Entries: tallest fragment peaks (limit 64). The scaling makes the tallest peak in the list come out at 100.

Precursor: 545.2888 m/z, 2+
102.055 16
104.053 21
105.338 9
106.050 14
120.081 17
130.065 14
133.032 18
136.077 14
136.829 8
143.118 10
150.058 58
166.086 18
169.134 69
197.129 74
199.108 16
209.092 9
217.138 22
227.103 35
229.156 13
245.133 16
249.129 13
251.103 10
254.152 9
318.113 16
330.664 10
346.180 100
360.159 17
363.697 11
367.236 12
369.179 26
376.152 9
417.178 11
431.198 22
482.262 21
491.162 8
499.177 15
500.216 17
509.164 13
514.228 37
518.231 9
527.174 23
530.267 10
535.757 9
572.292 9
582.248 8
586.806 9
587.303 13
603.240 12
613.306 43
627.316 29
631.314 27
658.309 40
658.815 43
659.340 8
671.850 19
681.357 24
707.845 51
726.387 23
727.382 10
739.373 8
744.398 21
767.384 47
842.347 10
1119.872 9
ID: IMDAVTIPVM
Reliability: 99%
Chemical formula: C48H84N10O14S2
Calculated mass: 1088.5610 Da
Mass error: +1.9 ppm
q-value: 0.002
Measured neutral mass: 1088.563 Da
Termini: one end was not made by the enzyme
Order not fixed by the main ion series: I1-M2
Peaks accounted for: 150.058 [y1 +M], 249.129 [y2 +V], 346.180 [y3 +P], 245.133 [b2 +IM], 360.159 [b3 +D], 431.198 [b4 +A], 530.267 [b5 +V], 631.314 [b6 +T], 744.398 [b7 +I], 613.306 [b6-18], 726.387 [b7-18], 217.138 [a2], 318.113 [int. MDA], 104.053 [imm M]

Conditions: Sample conditions: organism: Desulfofundulus kuznetsovii; strain: TPOSR; material: cells; genotype: wild type; treatment: electron donor: lactate (control); dose: 20 mM; time: mid-exponential phase; setting: 55 °C. The protease used was trypsin. MS instrument: Orbitrap Exploris 480 | fragmentation: HCD.